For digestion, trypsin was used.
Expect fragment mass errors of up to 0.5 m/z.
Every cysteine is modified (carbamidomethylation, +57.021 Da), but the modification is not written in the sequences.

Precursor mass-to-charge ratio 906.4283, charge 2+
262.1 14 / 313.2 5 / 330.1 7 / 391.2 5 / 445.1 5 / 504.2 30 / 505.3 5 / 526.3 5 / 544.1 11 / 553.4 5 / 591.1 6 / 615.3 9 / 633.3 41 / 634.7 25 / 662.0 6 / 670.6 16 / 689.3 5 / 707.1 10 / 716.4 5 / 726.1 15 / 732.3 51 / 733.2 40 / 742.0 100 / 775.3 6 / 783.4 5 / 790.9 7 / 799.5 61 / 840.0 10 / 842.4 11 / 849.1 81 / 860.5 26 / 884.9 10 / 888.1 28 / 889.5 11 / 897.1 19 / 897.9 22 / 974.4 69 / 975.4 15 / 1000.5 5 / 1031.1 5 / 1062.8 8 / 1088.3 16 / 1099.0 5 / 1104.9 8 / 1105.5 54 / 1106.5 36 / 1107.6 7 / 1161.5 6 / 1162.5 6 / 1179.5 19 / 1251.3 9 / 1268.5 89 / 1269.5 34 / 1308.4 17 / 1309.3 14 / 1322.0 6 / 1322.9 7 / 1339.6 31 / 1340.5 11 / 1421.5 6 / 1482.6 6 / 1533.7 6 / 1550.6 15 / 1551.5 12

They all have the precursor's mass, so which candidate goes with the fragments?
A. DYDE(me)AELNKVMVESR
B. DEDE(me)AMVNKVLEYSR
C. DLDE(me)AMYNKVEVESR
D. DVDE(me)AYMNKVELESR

Answer: D (DVDE(me)AYMNKVELESR).

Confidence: very likely
Assignments:
262.1  y2
330.1  b3
391.2  y3
445.1  a4
504.2  y4
505.3  y4 13C
526.3  b5-H2O
544.1  b5
553.4  y9++
615.3  y5-H2O
633.3  y5
634.7  y10++
670.6  y11++
689.3  b6-H2O
707.1  b6
732.3  y6
742.0  y12++
799.5  y13++
840.0  y14-H2O++
842.4  y7-H2O
849.1  y14++
860.5  y7
974.4  y8
975.4  y8 13C
1105.5  y9
1106.5  y9 13C
1161.5  b10-H2O
1179.5  b10
1268.5  y10
1269.5  y10 13C
1308.4  b11
1309.3  b11 13C
1339.6  y11
1340.5  y11 13C
1421.5  b12
1482.6  y12
1533.7  b13-NH3
1550.6  b13
1551.5  b13 13C